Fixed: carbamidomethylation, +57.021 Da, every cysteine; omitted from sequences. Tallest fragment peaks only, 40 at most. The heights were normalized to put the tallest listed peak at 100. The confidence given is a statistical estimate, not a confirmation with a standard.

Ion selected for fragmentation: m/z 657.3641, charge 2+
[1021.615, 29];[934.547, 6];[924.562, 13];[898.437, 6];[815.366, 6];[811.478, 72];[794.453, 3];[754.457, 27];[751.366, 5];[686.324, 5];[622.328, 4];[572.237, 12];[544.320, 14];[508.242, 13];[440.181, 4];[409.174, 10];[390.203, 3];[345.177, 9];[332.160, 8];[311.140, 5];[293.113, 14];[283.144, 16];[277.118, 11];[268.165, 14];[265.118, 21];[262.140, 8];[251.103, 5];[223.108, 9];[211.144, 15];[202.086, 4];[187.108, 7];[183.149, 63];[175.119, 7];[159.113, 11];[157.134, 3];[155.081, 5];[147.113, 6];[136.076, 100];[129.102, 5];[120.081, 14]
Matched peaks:
y1 175.119
y5 544.320
y7 754.457
y8 811.478
y9 924.562
y10 1021.615
b2 293.113
y8-NH3 794.453
a2 265.118
internal-GP 155.081
internal-PI-CO 183.149
internal-PI 211.144
internal-PIG 268.165
imm. Y 136.076
What it could be:
  YEPIGPLGAQLR - high
Mods: none | Chemical formula: C60H96N16O17 | Mass error: -0.2 ppm | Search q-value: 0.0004 | Precursor neutral mass: 1312.714 Da | Order not shown by the fragments: Y1-E2, P6-L7, G8-L11

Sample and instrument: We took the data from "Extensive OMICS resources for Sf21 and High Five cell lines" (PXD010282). Species listed for the study: Spodoptera frugiperda and Trichoplusia ni. The sample: strain: Sf21; material: cells; extract: tryptic peptides, high pH reversed-phase prefractionated; method: MaxQuant Andromeda peak list, HCD FTMS. The proteins were cleaved with trypsin. Fragment peaks have been charge-reduced to 1+ wherever their charge could be determined.